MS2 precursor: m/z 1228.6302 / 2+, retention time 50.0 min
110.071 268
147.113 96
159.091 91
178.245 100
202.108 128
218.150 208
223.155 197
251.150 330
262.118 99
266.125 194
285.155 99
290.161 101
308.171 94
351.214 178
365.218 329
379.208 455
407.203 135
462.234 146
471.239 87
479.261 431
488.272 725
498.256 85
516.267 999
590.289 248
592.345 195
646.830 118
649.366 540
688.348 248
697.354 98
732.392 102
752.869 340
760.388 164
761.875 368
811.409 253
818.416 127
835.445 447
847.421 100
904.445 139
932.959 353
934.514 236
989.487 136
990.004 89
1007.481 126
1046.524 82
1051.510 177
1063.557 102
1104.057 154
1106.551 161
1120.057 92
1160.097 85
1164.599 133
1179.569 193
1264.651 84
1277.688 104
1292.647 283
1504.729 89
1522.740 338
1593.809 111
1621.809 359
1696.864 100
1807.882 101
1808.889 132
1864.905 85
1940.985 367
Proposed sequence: HLGAHPFSGFQLTEVWGLNFAK (confidence 50%); alternatively HLGAHPFSGFQITEVWGLNFAK (confidence 50%)
Observed mass: 2455.246 Da
Marked peaks under the best match: 110.07 -> immonium H; 147.11 -> y1; 159.09 -> immonium W; 218.15 -> y2; 223.16 -> a2; 251.15 -> b2; 262.12 -> NF internal; 266.13 -> GAH internal; 285.16 -> GLN internal; 290.16 -> b3-H2O; 308.17 -> b3; 351.21 -> a4; 365.22 -> y3; 379.21 -> b4; 462.23 -> y4-NH3; 479.26 -> y4; 488.27 -> a5; 498.26 -> b5-H2O; 516.27 -> b5; 590.29 -> b11²⁺; 592.35 -> y5; 646.83 -> b12²⁺; 649.37 -> y6; 688.35 -> b13-H2O²⁺; 697.35 -> b13²⁺; 732.39 -> a7; 752.87 -> b14-H2O²⁺; 760.39 -> b7; 761.88 -> b14²⁺; 811.41 -> b15²⁺; 818.42 -> y7-NH3; 835.45 -> y7; 847.42 -> b8; 904.45 -> b9; 932.96 -> b17²⁺; 934.51 -> y8; 1046.52 -> b19²⁺; 1051.51 -> b10; 1063.56 -> y9; 1120.06 -> b20²⁺; 1160.10 -> y21²⁺; 1164.60 -> y10; 1179.57 -> b11; 1264.65 -> a12; 1277.69 -> y11; 1292.65 -> b12; 1504.73 -> b14-H2O; 1522.74 -> b14; 1593.81 -> a15; 1621.81 -> b15; 1696.86 -> y15; 1807.88 -> b16; 1808.89 -> b16 isotope; 1864.91 -> b17; 1940.99 -> y17

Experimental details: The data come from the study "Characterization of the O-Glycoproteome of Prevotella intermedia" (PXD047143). The sample analysed here came from Prevotella intermedia ATCC 25611 = DSM 20706. The sample: strain: ATCC 25611. The sample was digested using trypsin. Instrument = Orbitrap Fusion Lumos.